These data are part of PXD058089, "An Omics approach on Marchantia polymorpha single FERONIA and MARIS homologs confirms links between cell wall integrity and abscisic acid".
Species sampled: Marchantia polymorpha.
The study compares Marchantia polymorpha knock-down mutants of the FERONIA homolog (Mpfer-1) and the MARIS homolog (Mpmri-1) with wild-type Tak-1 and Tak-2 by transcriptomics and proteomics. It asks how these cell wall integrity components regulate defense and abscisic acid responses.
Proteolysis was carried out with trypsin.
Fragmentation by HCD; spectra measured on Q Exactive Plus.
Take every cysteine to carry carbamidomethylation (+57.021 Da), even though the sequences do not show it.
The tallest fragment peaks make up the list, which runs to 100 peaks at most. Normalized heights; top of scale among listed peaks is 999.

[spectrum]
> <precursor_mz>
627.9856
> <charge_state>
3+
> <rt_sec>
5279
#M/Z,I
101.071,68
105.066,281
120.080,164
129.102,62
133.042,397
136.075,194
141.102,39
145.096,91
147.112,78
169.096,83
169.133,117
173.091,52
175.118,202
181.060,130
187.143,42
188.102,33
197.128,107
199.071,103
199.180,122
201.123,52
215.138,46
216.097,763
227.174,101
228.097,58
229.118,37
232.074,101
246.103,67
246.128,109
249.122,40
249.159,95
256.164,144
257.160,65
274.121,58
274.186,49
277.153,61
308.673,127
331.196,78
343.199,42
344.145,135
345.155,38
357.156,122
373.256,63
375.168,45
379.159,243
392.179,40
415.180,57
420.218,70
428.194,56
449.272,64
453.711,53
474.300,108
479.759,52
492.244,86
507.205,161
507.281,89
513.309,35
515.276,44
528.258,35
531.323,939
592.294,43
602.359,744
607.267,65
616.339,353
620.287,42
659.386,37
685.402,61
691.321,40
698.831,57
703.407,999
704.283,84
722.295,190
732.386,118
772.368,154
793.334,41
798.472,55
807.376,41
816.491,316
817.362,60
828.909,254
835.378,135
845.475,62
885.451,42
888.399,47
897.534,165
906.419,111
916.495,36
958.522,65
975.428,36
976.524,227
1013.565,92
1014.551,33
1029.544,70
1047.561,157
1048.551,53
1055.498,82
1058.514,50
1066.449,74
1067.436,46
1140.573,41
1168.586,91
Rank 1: SQYLDDIACLTAGTVVR, 99%
PTMs: only the fixed ones; Mass error: +2.5 ppm; Intensity explained: 66%; Cleavages seen: 15 of 16; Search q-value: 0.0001; Protein's organism: Marchantia polymorpha; Observed mass: 1880.935 Da; Stretches of unproven order: S1-Q2
Identified fragments: 101.071 (immonium Q), 133.042 (immonium C(cam)), 136.075 (immonium Y), 145.096 (internal TA-CO), 173.091 (internal TA), 175.118 (y1), 187.143 (internal LT-CO), 188.102 (a2), 197.128 (internal LT-H2O), 199.071 (b2-NH3), 201.123 (internal TV), 215.138 (internal LT), 216.097 (b2), 229.118 (internal LD), 232.074 (internal AC), 249.159 (internal YL-CO), 257.160 (y2-NH3), 274.121 (internal CL), 274.186 (y2), 277.153 (internal YL), 343.199 (y7-H2O^2), 344.145 (internal LDD), 345.155 (internal IAC), 357.156 (internal CLT-H2O), 373.256 (y3), 375.168 (internal CLT), 379.159 (b3), 392.179 (internal YLD), 415.180 (internal DDIA), 474.300 (y4), 479.759 (y9-H2O^2), 492.244 (b4), 507.205 (internal YLDD), 513.309 (y5-H2O), 515.276 (y10-H2O^2), 531.323 (y5), 602.359 (y6), 607.267 (b5), 685.402 (y7-H2O), 703.407 (y7), 704.283 (b6-H2O), 722.295 (b6), 798.472 (y8-H2O), 816.491 (y8), 817.362 (b7-H2O), 835.378 (b7), 888.399 (b8-H2O), 906.419 (b8), 976.524 (y9), 1029.544 (y10-H2O), 1047.561 (y10), 1066.449 (b9)